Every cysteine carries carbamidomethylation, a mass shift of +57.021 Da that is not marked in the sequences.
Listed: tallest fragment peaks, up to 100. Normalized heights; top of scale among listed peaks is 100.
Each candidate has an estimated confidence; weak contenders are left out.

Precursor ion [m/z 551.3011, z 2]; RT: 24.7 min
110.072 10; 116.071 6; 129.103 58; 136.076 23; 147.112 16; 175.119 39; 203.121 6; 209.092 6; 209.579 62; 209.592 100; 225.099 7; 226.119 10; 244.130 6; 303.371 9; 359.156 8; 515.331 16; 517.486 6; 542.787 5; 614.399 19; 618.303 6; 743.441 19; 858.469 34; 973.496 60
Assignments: y1 at 175.119, y4 at 515.331, y5 at 614.399, y6 at 743.441, y7 at 858.469, y8 at 973.496, b2 at 244.130, b3 at 359.156, b2-H2O at 226.119, parent-NH3^2 at 542.787
Assignment: KDDEVQLVR
How sure: 0.99
Mods: none
Elemental formula: C46H80N14O17
Calculated mass: 1100.5826 Da
Precursor mass error: +4.6 ppm
Bond coverage: 6 of 8
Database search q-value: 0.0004
Observed mass: 1100.588 Da
Order taken from the database: Q6-V8

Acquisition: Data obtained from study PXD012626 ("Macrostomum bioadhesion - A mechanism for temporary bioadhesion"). Sample: Macrostomum lignano. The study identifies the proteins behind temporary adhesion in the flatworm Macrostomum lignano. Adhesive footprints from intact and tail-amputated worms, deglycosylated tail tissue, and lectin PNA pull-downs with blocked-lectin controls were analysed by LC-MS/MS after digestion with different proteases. Conditions of this sample: strain: DV1; material: tail tissue; extract: deglycosylated. Proteolysis was carried out with trypsin. Instrument used: Q Exactive. Fragmentation used: HCD.